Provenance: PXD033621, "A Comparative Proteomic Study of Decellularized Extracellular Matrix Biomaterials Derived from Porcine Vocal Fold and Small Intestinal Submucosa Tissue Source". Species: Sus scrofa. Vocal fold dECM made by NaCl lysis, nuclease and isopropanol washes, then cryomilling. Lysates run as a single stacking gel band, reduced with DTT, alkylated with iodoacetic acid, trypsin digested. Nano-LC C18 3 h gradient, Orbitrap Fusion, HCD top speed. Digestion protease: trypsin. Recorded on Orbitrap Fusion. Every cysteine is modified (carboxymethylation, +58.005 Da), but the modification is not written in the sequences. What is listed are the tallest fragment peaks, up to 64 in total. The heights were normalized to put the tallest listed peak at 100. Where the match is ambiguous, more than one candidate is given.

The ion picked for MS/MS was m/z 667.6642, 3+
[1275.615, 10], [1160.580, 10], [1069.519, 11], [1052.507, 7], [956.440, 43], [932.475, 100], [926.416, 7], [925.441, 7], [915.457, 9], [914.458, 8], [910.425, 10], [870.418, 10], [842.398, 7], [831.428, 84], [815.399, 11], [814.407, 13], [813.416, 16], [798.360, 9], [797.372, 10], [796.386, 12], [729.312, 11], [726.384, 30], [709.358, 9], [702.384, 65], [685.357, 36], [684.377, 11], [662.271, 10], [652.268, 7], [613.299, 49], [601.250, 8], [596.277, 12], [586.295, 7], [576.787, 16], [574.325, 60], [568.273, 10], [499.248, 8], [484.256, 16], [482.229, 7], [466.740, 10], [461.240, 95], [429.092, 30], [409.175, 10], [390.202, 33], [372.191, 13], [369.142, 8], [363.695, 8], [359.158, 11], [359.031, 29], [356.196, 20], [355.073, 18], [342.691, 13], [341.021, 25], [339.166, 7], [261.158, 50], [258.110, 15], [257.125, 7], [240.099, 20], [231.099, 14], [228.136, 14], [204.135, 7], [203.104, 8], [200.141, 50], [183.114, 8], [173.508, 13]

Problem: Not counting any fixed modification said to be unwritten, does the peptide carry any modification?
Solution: Yes, this peptide has formylation on S7.

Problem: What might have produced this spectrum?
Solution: NLQQEIS[Formyl]DLTEQIAEGGK - 0.90

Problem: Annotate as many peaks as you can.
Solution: 932.475 (y9), 461.240 (y5), 831.428 (y8), 702.384 (y7), 574.325 (y6), 261.158 (y3), 200.141 (a2), 613.299 (b5), 956.440 (b8), 685.357 (y7-NH3), 390.202 (y4), 726.384 (b6), 240.099 (internal-QE-H2O), 356.196 (b3), 484.256 (b4), 813.416 (y8-H2O), 258.110 (internal-QE), 228.136 (b2), 231.099 (internal-TE), 342.691 (y7-H2O++), 814.407 (y8-NH3), 372.191 (y4-H2O), 596.277 (b5-NH3), 359.158 (internal-TEQ), 684.377 (y7-H2O), 1069.519 (b9), 466.740 (y9++), 1160.580 (y11), 1275.615 (y12), 709.358 (b6-NH3), 915.457 (y9-NH3), 203.104 (internal-TE-CO), 914.458 (y9-H2O), 204.135 (y2), 257.125 (internal-QQ), 339.166 (b3-NH3), 1052.507 (b9-NH3)